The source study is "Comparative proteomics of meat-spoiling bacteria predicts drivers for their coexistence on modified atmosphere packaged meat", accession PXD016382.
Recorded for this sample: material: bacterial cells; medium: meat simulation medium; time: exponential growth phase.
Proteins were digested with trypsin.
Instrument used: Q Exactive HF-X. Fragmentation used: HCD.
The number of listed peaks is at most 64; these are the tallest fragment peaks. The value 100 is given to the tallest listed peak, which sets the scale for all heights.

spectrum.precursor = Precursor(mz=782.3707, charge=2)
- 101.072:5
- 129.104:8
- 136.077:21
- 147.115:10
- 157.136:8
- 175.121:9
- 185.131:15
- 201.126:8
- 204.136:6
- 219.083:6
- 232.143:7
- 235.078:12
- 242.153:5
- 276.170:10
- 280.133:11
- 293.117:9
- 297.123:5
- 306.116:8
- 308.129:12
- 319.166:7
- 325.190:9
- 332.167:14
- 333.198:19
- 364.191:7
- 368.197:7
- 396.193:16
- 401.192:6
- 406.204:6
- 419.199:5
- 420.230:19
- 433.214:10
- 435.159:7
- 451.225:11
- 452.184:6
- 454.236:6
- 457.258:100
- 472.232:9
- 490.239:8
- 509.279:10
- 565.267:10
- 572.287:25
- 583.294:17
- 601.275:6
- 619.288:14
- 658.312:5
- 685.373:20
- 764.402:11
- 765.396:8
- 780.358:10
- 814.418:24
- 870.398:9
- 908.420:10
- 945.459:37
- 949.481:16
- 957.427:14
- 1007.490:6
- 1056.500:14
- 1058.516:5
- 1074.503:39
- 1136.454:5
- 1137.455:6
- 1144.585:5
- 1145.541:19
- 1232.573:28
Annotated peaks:
imm. Q: 101.072
a2: 157.136
y1: 175.121
b2: 185.131
AM[Oxidation] internal: 219.083
y2: 232.143
M[Oxidation]S internal: 235.078
AM[Oxidation]S internal: 306.116
b3: 332.167
b4-H2O: 401.192
b4: 419.199
M[Oxidation]SAE internal: 435.159
IDPQ internal: 454.236
y4: 457.258
b5-H2O: 472.232
b5: 490.239
y5: 572.287
b6-H2O: 601.275
b6: 619.288
y6: 685.373
y7: 814.418
y8: 945.459
y9-H2O: 1056.500
y9: 1074.503
y10: 1145.541
y11: 1232.573
Interpretation: LAM[Oxidation]SAEMEIDPQGR
Assignment confidence: very strong
Mods: oxidation on M3 | Monoisotopic mass: 1562.7069 Da | Mass error: +12.8 ppm | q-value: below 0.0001 | Order taken from the database: L1-A2, P11-Q12